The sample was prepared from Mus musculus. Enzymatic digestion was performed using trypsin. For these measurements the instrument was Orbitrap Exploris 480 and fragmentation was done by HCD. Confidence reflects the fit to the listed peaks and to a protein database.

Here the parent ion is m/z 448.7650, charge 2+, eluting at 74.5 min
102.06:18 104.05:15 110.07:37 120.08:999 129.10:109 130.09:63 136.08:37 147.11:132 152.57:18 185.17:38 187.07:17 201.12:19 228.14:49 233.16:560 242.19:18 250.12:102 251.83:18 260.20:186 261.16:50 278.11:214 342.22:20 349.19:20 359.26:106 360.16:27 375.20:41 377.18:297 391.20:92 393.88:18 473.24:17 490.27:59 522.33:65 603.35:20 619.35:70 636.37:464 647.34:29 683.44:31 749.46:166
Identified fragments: y1 +K 147.11, y2 +I 260.20, y3 +V 359.26, y4 +Y 522.33, y5 +N 636.37, y6 +I 749.46, b2 +FI 261.16, b3 +N 375.20, y1-H2O 129.10, y1-NH3 130.09, y2-H2O 242.19, y5-NH3 619.35, a2 233.16, int. IN 228.14, int. NY-CO 250.12, int. NY 278.11, int. NYV 377.18, int. INY 391.20, int. INYV 490.27, immonium F 120.08, immonium Y 136.08
Best candidate: FINYVIK
Estimated probability: 99%
Modifications: none
Formula: C45H69N9O10
Monoisotopic mass: 895.5167 Da
Intensity explained: 91%
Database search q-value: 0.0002
Protein match: N-acetylneuraminate lyase (Npl, Q9DCJ9)
Location: 252-258
Taxon: Mus musculus
Observed mass: 895.515 Da